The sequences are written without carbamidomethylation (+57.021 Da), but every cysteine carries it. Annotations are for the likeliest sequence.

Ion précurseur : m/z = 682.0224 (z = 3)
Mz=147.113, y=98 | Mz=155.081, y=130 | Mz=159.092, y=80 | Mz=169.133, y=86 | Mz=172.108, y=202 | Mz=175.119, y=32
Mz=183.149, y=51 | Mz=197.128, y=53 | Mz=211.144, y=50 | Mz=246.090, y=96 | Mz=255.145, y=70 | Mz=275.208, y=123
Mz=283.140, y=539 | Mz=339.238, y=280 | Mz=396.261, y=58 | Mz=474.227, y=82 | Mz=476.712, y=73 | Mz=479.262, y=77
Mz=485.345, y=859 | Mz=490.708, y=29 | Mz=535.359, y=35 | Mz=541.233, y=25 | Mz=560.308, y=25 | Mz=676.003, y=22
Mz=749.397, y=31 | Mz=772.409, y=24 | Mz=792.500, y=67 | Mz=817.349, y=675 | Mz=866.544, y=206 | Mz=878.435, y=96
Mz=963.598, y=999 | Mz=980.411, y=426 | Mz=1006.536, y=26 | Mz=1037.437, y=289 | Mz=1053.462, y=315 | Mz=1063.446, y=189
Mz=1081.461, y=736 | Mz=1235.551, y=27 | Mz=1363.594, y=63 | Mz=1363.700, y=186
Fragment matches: 147.113 (y1); 275.208 (y2); 485.345 (y4); 866.544 (y8); 963.598 (y9); 474.227 (b3); 817.349 (b6); 980.411 (b7); 490.708 (b7^2); 1081.461 (b8); 541.233 (b8^2); 1363.594 (b11); 792.500 (y7-17); 1063.446 (b8-18); 1053.462 (a8); 155.081 (int(PG)); 169.133 (int(PV-28)); 183.149 (int(PL-28)); 197.128 (int(PV)); 211.144 (int(PL)); 283.140 (int(PGQ)); 339.238 (int(PLK)); 479.262 (int(PGQPV)); 535.359 (int(PVPLK)); 159.092 (imm. W)
Peptide matches:
  WMRPMDYTPGQPVPLKK (very high)
Matched intensity: 83%
Taxon: Nitrososphaera viennensis
Specificity: one end was not made by the enzyme
Stretches of unproven order: W1-R3, P4-D6, G10-Q11, P12-V13, P14-L15

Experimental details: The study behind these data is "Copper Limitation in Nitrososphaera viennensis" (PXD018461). Taxon: Nitrososphaera viennensis EN76. Digestion: trypsin. Mass spectrometer: Q Exactive Plus. Fragment peaks have been charge-reduced to 1+ wherever their charge could be determined.